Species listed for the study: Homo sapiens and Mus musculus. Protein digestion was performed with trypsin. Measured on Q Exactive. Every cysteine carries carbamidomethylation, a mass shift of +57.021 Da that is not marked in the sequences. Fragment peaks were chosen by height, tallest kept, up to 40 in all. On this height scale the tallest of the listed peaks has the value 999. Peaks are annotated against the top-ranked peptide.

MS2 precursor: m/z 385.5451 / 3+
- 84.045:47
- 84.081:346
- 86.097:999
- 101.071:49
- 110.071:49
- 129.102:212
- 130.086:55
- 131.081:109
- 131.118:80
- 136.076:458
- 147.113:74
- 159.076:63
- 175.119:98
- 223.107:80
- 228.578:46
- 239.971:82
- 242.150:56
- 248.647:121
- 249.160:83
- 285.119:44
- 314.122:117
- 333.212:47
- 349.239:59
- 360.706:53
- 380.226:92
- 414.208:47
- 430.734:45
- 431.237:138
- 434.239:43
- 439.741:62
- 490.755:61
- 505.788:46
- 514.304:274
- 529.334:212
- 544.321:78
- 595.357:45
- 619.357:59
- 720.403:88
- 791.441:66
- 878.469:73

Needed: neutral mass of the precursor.
Neutral mass: 1153.613 Da; formula: (m/z − 1.00728) × 3.

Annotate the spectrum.
147.11: y1; 434.24: y3; 619.36: y5; 720.40: y6; 360.71: y6++; 791.44: y7; 878.47: y8; 439.74: y8++; 129.10: y1-H2O; 130.09: y1-NH3; 544.32: y4-H2O; 430.73: y8-H2O++; 249.16: a2; 131.08: int SA-CO; 159.08: int SA; 84.08: K-NH3 immonium; 86.10: L/I immonium; 136.08: Y immonium

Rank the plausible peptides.
IYSATGKWTK
Probability correct: 99%
Close rivals: none

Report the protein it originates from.
Leucine--tRNA ligase, mitochondrial (LARS2, Q15031, Homo sapiens), residues 40 to 49; the same sequence is also encoded elsewhere (other genes: 1).

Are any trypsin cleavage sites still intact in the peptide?
1, after K7.

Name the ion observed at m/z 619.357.
m/z 619.357, ion y5, the last 5 residues (GKWTK), charge 1+.